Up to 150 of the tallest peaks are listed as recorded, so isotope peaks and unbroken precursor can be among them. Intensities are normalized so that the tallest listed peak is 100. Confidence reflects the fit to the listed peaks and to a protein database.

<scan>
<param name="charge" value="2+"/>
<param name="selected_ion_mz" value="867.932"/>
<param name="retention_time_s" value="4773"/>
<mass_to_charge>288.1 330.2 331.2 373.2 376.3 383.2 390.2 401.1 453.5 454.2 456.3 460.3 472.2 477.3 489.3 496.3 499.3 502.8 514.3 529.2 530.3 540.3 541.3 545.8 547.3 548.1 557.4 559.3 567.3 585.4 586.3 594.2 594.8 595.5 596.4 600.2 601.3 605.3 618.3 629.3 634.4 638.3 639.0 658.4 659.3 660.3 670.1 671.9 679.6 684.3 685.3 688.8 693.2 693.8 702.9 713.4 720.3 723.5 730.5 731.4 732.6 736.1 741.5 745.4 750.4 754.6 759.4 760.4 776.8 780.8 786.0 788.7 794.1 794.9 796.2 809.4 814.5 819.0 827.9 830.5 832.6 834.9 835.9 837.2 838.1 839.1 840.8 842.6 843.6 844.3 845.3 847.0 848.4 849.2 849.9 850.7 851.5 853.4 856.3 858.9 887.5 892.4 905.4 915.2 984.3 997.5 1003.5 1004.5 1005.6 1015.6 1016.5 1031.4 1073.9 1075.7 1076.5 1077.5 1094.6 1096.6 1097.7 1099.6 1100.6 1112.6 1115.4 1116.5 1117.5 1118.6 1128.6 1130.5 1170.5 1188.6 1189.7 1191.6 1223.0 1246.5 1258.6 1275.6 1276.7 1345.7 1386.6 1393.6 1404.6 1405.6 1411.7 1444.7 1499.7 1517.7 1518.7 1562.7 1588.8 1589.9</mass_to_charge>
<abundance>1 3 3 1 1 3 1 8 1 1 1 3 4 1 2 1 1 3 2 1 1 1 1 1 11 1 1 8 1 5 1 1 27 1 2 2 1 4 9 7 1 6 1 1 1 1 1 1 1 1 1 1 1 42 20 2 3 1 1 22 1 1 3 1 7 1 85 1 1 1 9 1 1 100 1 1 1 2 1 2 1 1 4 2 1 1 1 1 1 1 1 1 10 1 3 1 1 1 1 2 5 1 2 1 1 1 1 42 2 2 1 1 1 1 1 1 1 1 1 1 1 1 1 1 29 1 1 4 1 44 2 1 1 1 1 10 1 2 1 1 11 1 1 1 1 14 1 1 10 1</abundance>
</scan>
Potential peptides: {"[TMT6plex]-C[Carbamidomethyl]SQDQGVLASELAQ": "99%"}
PTMs: a TMT 6/10/11-plex tag on the N-terminus and carbamidomethylation on C1 | Elemental formula: C68[13C]4H120N19[15N]O27S | Monoisotopic mass: 1733.8457 Da | Source protein: Coiled-coil domain-containing protein 86 (CCDC86, Q9H6F5) | Protein's organism: Homo sapiens | Measured neutral mass: 1733.849 Da
Peak annotations:
331.2  y3
460.3  y4
547.3  y5
548.1  y5 13C
605.3  b3
618.3  y6
713.4  y7-H2O
720.3  b4
731.4  y7
732.6  y7 13C
848.4  b5
849.2  b5 13C
858.9  parent-H2O 2+
905.4  b6
1004.5  b7
1005.6  b7 13C
1117.5  b8
1118.6  b8 13C
1130.5  y11
1188.6  b9
1189.7  b9 13C
1275.6  b10
1276.7  b10 13C
1345.7  y13
1404.6  b11
1405.6  b11 13C
1517.7  b12
1518.7  b12 13C
1588.8  b13
1589.9  b13 13C

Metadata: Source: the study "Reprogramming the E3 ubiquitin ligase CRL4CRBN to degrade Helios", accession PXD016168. Organism of origin: Homo sapiens. Conditions of this sample: run type: fraction series; strain: Jurkat; material: cells; health: T-cell acute lymphoblastic leukemia cell line; time: 4 hours; tmt channels: vehicle (DMSO) x3, ALV1 1 µM, ALV2 1 µM; fraction: 6. Proteolytic enzyme: trypsin. Which instrument and fragmentation? Orbitrap Fusion Lumos and CID. Fragment tolerance: 0.5 m/z.